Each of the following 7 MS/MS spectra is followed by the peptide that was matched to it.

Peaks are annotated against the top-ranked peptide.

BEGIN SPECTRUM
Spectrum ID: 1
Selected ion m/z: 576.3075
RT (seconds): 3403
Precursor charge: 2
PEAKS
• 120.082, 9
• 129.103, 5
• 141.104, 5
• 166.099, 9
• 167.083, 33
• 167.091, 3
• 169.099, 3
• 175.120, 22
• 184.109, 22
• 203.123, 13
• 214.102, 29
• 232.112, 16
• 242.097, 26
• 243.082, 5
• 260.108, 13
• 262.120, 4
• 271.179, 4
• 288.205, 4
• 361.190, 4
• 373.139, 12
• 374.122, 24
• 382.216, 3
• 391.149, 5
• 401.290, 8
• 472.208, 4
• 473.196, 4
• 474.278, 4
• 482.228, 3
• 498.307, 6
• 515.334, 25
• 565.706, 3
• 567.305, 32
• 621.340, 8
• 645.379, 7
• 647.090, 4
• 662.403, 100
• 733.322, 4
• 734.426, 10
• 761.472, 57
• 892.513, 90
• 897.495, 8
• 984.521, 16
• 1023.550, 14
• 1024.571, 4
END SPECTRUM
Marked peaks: 175.120 = y1+ | 288.205 = y2+ | 401.290 = y3+ | 515.334 = y4+ | 662.403 = y5+ | 761.472 = y6+ | 892.513 = y7+ | 1023.550 = y8+ | 260.108 = b2+ | 391.149 = b3+ | 271.179 = y2-NH3+ | 498.307 = y4-NH3+ | 645.379 = y5-NH3+ | 242.097 = b2-H2O+ | 243.082 = b2-NH3+ | 373.139 = b3-H2O+ | 374.122 = b3-NH3+ | 472.208 = b4-H2O+ | 473.196 = b4-NH3+ | 733.322 = b6-H2O+ | 232.112 = a2+ | 567.305 = precursor-H2O++ | 262.120 = internal-FN | 361.190 = internal-VFN | 474.278 = internal-VFNL | 120.082 = imm. F
Interpretation: QMMVFNLIR, 0.99
Molecular formula: C51H86N14O12S2
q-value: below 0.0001

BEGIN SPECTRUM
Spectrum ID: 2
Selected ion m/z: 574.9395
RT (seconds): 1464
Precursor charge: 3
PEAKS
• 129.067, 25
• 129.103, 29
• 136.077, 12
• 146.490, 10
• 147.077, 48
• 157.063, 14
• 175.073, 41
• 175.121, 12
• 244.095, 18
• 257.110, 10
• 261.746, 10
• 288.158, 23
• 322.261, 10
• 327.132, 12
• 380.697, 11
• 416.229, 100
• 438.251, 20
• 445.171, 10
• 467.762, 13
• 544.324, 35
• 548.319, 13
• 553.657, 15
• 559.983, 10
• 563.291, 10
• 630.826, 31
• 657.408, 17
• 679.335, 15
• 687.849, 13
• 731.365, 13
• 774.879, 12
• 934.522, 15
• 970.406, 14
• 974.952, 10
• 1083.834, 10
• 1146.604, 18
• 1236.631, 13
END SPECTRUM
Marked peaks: 175.121 = y1+ | 416.229 = y4+ | 544.324 = y5+ | 657.408 = y6+ | 934.522 = y8+ | 467.762 = y8++ | 1146.604 = y10+ | 630.826 = y11++ | 687.849 = y12++ | 731.365 = y13++ | 774.879 = y14++ | 175.073 = b2+ | 679.335 = y12-NH3++ | 157.063 = b2-H2O+ | 244.095 = b3-H2O+ | 445.171 = b5-H2O+ | 147.077 = a2+ | 327.132 = internal-NPD | 136.077 = imm. Y
Interpretation: SSSSNNPDNYIKPGSR, 0.99
Molecular formula: C70H111N23O28
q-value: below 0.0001

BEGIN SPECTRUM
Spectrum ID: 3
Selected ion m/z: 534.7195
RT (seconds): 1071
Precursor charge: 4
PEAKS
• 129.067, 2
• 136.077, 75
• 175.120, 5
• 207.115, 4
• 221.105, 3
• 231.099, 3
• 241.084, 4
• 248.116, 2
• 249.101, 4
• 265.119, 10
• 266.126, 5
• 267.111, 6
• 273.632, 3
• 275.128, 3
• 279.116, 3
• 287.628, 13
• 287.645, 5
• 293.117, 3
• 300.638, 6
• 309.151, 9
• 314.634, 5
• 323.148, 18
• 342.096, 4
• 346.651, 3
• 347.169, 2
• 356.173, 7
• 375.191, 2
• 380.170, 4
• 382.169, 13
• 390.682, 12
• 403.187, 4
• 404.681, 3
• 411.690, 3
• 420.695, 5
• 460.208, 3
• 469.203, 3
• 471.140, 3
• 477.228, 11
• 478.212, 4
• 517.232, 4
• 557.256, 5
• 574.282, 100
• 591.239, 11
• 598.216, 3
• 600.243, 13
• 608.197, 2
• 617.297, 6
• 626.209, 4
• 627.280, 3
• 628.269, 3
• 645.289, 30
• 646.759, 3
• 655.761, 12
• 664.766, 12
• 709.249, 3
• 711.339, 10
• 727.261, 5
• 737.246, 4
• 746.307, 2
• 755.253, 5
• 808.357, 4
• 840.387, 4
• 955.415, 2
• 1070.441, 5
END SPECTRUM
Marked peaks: 175.120 = y1+ | 477.228 = y4+ | 574.282 = y5+ | 287.645 = y5++ | 711.339 = y6+ | 356.173 = y6++ | 840.387 = y7+ | 420.695 = y7++ | 955.415 = y8+ | 478.212 = y8++ | 1070.441 = y9+ | 600.243 = y10++ | 664.766 = y11++ | 746.307 = y12++ | 129.067 = b2+ | 266.126 = b3+ | 403.187 = b4+ | 460.208 = b5+ | 287.628 = b6++ | 645.289 = b7+ | 323.148 = b7++ | 808.357 = b8+ | 404.681 = b8++ | 469.203 = b9++ | 591.239 = b11++ | 557.256 = y5-NH3+ | 411.690 = y7-H2O++ | 655.761 = y11-H2O++ | 248.116 = b3-H2O+ | 279.116 = b6-NH3++ | 627.280 = b7-H2O+ | 628.269 = b7-NH3+ | 314.634 = b7-NH3++ | 375.191 = a4+ | 617.297 = a7+ | 249.101 = internal-EH-H2O | 265.119 = internal-YE-CO | 267.111 = internal-EH | 275.128 = internal-HH | 293.117 = internal-YE | 380.170 = internal-HGNA | 136.077 = imm. Y
Interpretation: GAHHGNAYEEDDEHPGMNR, 0.99
Molecular formula: C86H122N30O33S
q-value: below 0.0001

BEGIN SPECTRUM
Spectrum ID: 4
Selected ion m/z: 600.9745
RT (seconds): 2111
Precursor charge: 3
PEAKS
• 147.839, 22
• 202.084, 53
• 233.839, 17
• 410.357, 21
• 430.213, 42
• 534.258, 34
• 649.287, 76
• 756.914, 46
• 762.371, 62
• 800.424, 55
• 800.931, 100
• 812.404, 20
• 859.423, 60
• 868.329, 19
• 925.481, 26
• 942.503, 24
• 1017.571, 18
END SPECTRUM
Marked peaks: 534.258 = y4+ | 649.287 = y5+ | 762.371 = y6+ | 859.423 = y7+ | 430.213 = y7++ | 756.914 = y13++ | 800.424 = y14++ | 202.084 = b2+ | 942.503 = b9+ | 812.404 = b8-NH3+ | 925.481 = b9-NH3+ | 800.931 = y14++ isotope
Interpretation: SNSSVRPTLPLDETER, 0.90
Molecular formula: C74H125N23O29
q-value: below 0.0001

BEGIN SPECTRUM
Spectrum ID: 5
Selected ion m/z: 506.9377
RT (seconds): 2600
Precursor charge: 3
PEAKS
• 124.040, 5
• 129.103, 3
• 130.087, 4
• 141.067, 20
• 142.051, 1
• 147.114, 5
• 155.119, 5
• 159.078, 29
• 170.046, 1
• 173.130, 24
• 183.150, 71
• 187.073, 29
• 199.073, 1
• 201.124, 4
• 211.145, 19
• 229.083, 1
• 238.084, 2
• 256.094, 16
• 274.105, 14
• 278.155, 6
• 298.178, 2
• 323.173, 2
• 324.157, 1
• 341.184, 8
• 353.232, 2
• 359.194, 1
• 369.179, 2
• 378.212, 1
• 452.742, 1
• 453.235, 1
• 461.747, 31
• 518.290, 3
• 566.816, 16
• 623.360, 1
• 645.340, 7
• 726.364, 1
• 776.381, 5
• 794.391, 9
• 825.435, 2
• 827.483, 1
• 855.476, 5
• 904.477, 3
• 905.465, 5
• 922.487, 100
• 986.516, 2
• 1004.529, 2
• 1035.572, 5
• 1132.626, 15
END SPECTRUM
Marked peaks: 147.114 = y1+ | 278.155 = y2+ | 726.364 = y5+ | 825.435 = y6+ | 922.487 = y7+ | 461.747 = y7++ | 1035.572 = y8+ | 518.290 = y8++ | 1132.626 = y9+ | 566.816 = y9++ | 623.360 = y10++ | 187.073 = b2+ | 274.105 = b3+ | 129.103 = y1-H2O+ | 130.087 = y1-NH3+ | 904.477 = y7-H2O+ | 905.465 = y7-NH3+ | 452.742 = y7-H2O++ | 453.235 = y7-NH3++ | 256.094 = b3-H2O+ | 369.179 = b4-H2O+ | 159.078 = a2+ | 173.130 = internal-SI-CO | 183.150 = internal-IP-CO | 201.124 = internal-SI | 211.145 = internal-IP | 298.178 = internal-SIP | 353.232 = internal-PVR | 645.340 = internal-PVRYE | 776.381 = internal-PVRYEM
Interpretation: GESIPIPVRYEMK, 0.99
Molecular formula: C68H111N17O20S
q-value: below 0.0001

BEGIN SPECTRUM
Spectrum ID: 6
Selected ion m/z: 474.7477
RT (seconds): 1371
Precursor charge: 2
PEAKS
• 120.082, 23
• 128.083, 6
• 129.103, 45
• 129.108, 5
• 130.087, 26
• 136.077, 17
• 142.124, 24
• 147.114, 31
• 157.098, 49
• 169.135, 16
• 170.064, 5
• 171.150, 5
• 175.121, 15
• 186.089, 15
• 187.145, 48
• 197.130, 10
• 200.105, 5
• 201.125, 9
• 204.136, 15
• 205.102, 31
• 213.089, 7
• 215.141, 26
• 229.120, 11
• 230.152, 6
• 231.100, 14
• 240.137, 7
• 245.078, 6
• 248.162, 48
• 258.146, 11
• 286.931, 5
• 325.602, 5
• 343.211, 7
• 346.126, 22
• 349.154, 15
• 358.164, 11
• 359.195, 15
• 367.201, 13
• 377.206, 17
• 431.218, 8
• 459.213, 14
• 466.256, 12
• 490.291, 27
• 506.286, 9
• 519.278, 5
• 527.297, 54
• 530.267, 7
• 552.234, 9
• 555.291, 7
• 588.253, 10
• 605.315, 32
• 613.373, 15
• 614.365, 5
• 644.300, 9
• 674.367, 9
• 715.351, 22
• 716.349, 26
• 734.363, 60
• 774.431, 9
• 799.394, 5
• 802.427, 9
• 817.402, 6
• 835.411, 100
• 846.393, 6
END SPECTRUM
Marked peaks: 147.114 = y1+ | 248.162 = y2+ | 377.206 = y3+ | 490.291 = y4+ | 605.315 = y5+ | 734.363 = y6+ | 835.411 = y7+ | 215.141 = b2+ | 459.213 = b4+ | 129.103 = y1-H2O+ | 130.087 = y1-NH3+ | 230.152 = y2-H2O+ | 359.195 = y3-H2O+ | 716.349 = y6-H2O+ | 817.402 = y7-H2O+ | 197.130 = b2-H2O+ | 187.145 = a2+ | 431.218 = a4+ | 201.125 = internal-DL-CO | 213.089 = internal-TE-H2O | 229.120 = internal-DL | 231.100 = internal-TE | 245.078 = internal-ED | 346.126 = internal-TED | 358.164 = internal-EDL
Interpretation: ITEDLETK, 0.99
Molecular formula: C40H69N9O17
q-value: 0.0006

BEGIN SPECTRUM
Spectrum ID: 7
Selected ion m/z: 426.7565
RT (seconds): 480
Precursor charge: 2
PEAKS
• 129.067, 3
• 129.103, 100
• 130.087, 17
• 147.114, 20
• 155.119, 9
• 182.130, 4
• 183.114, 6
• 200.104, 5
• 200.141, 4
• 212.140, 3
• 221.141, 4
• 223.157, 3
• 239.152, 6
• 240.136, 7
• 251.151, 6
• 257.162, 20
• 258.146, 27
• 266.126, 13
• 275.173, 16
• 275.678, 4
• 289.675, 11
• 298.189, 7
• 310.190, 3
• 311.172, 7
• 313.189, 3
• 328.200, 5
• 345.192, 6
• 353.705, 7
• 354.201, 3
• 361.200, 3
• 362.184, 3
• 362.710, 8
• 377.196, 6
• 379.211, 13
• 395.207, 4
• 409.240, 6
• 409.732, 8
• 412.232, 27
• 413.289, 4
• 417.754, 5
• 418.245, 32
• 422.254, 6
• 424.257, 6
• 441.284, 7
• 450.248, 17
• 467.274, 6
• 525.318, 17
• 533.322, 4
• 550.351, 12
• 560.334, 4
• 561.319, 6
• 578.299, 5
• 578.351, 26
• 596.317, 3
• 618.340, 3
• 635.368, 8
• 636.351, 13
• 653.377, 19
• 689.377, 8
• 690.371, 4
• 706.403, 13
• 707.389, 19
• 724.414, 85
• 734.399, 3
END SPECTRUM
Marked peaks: 147.114 = y1+ | 275.173 = y2+ | 412.232 = y3+ | 525.318 = y4+ | 653.377 = y5+ | 724.414 = y6+ | 362.710 = y6++ | 200.141 = b2+ | 328.200 = b3+ | 441.284 = b4+ | 289.675 = b5++ | 706.403 = b6+ | 353.705 = b6++ | 129.103 = y1-H2O+ | 130.087 = y1-NH3+ | 257.162 = y2-H2O+ | 258.146 = y2-NH3+ | 395.207 = y3-NH3+ | 636.351 = y5-NH3+ | 707.389 = y6-NH3+ | 354.201 = y6-NH3++ | 182.130 = b2-H2O+ | 183.114 = b2-NH3+ | 310.190 = b3-H2O+ | 311.172 = b3-NH3+ | 424.257 = b4-NH3+ | 212.140 = b4-H2O++ | 560.334 = b5-H2O+ | 561.319 = b5-NH3+ | 689.377 = b6-NH3+ | 345.192 = b6-NH3++ | 413.289 = a4+ | 417.754 = precursor-H2O++ | 418.245 = precursor-NH3++ | 200.104 = internal-AQ | 223.157 = internal-LH-CO | 251.151 = internal-LH | 266.126 = internal-HQ | 313.189 = internal-AQL | 379.211 = internal-QLH | 450.248 = internal-AQLH
Interpretation: KAQLHQK, 0.99
Molecular formula: C37H65N13O10
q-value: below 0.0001

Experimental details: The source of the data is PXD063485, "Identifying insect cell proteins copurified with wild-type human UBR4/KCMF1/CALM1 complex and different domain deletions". Sample: Trichoplusia ni. Digest: trypsin. Measured on Orbitrap Exploris 480 (HCD).